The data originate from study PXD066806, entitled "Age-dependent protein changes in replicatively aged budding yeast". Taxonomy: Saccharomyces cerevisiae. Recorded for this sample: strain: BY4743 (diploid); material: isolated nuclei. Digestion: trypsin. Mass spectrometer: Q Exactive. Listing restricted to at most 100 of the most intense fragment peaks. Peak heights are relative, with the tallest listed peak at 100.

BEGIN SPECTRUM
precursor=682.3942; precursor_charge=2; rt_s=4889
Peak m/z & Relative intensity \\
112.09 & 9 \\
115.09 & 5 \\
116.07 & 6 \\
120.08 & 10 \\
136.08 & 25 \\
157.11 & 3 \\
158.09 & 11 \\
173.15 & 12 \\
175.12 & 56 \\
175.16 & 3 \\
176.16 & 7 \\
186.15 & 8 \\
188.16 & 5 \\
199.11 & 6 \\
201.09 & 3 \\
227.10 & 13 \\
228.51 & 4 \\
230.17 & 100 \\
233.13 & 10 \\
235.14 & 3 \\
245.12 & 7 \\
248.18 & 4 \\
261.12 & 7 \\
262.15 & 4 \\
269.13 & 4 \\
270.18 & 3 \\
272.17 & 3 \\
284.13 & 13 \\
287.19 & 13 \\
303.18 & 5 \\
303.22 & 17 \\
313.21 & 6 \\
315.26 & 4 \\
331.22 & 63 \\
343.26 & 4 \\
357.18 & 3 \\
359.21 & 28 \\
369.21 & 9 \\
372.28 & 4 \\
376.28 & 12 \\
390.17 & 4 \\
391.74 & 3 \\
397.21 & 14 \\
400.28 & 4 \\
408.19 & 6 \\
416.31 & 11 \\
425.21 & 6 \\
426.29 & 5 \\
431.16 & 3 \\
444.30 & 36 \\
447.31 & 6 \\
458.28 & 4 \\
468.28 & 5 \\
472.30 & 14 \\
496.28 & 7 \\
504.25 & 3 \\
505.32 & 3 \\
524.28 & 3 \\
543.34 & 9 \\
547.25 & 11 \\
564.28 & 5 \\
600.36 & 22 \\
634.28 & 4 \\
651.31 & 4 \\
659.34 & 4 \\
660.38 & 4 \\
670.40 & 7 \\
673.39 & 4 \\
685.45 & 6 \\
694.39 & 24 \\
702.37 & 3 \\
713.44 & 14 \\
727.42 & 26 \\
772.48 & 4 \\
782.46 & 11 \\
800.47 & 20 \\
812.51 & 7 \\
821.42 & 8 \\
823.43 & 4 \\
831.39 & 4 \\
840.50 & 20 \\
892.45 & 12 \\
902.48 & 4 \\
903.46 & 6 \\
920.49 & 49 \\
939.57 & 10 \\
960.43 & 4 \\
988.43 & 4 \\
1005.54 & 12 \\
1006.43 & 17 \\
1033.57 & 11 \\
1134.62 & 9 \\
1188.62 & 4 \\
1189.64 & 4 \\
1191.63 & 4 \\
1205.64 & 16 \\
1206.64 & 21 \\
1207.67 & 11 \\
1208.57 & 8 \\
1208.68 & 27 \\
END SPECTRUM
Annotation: 112.09 imm(R-NH3), 136.08 imm(Y), 157.11 y(1)-H2O, 158.09 y(1)-NH3, 175.12 y(1), 230.17 intact tag, 245.12 y(2)-NH3, 262.15 y(2), 270.18 int GIV, 284.13 int PEG, 303.22 a(1), 331.22 b(1), 397.21 int IPEG, 408.19 y(3)-NH3, 416.31 a(2), 425.21 y(3), 426.29 b(2)-H2O, 444.30 b(2), 496.28 int PEGIV, 524.28 y(4), 659.34 int PEGIVY, 670.40 b(4), 673.39 parent-H2O++, 694.39 y(6), 727.42 b(5), 812.51 a(6), 823.43 y(7), 840.50 b(6), 902.48 y(8)-H2O, 903.46 y(8)-NH3, 920.49 y(8), 939.57 b(7), 1033.57 y(9)
Sequences that fit:
#1 (tmt)-TIPEGIVYSR	0.99
Chemical formula: C59[13C]4H103N14[15N]O18; Precursor mass error: +2.1 ppm; Share of listed intensity explained: 52%; Backbone bonds with an ion: 9 of 9; Taxon: Saccharomyces cerevisiae; Termini: one end was not made by the enzyme; Order not fixed by the main ion series: none